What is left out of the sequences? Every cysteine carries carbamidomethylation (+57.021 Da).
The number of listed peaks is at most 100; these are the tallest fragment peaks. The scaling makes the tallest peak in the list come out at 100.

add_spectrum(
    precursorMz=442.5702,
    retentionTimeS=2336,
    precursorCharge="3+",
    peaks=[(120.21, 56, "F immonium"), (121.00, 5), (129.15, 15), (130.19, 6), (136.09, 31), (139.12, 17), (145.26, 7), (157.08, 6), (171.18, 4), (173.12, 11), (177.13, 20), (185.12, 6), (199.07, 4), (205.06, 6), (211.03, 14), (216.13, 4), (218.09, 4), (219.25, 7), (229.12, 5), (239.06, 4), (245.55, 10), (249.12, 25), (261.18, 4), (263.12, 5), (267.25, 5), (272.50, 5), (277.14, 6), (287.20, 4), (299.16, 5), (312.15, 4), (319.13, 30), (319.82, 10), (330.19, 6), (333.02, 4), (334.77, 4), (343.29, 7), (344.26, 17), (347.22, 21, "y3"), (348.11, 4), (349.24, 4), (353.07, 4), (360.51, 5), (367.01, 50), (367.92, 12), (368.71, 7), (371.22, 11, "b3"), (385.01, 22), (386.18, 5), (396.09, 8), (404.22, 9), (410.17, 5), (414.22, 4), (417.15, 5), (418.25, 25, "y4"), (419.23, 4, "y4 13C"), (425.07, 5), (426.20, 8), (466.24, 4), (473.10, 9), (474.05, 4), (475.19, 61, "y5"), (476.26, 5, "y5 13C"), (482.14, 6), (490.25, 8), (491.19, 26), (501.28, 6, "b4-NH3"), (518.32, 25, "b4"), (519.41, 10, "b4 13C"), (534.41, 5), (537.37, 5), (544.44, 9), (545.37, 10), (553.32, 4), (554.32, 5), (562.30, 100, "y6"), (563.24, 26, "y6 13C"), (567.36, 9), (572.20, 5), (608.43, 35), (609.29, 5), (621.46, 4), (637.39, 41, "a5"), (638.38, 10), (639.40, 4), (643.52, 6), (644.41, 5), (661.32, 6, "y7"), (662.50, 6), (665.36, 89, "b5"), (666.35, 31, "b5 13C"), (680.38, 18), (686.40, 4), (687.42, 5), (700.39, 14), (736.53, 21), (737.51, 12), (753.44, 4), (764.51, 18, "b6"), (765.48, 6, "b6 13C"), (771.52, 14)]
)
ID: VRDFFVSGATRA
Chance of being right: 99%
Modifications: none
Calculated monoisotopic mass: 1324.6888 Da
Explained intensity: 42%
Protein: Chaperone protein DnaJ (dnaJ, A9W6R8)
Position in protein: 374-385
Protein's organism: Methylorubrum extorquens
Precursor neutral mass: 1324.689 Da

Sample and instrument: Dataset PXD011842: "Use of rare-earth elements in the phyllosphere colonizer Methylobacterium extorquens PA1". The sample comes from Methylorubrum extorquens PA1. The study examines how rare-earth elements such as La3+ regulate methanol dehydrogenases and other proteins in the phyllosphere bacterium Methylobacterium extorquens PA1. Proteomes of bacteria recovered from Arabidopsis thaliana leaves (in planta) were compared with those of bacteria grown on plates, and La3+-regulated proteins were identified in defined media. For digestion, trypsin was used. Data were collected with HCD fragmentation on Orbitrap Fusion. The fragment scans are low resolution (about ±0.5 m/z).